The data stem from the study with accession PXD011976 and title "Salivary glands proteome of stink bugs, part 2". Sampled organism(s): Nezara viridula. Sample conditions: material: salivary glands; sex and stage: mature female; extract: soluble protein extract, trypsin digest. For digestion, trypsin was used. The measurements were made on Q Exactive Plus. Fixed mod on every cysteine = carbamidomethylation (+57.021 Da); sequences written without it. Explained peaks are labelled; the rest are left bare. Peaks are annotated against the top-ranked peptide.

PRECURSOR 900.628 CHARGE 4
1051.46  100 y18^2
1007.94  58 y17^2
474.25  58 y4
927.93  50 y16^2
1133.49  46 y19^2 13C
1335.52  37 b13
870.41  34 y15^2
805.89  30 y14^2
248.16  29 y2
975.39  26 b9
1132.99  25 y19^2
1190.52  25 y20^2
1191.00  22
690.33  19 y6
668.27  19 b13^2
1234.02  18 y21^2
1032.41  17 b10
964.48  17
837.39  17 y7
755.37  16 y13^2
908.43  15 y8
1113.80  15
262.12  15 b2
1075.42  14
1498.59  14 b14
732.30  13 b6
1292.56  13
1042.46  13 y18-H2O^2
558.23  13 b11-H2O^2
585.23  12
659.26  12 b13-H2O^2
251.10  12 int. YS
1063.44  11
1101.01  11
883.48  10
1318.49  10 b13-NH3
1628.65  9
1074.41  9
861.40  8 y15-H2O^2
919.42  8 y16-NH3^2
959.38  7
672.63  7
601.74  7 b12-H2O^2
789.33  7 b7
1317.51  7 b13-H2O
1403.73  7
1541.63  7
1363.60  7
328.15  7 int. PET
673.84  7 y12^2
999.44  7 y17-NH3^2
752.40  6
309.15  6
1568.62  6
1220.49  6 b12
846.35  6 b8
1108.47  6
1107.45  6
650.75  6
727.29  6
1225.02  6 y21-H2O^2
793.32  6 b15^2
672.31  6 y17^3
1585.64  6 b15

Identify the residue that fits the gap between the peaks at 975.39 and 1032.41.
The difference is 57.02, which corresponds to glycine (G), residue mass 57.02.

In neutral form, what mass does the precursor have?
Neutral mass: 3598.483 Da; formula: (m/z − 1.00728) × 4.

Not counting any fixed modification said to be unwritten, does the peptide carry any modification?
No, nothing to report.

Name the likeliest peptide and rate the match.
NFDAHFGGEGTSDYSCDETYRGPQAFSEPETK
Match confidence: 99%

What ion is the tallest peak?
The peak at m/z 1051.46 is y18^2: the last 18 residues (SCDETYRGPQAFSEPETK), charge 2+.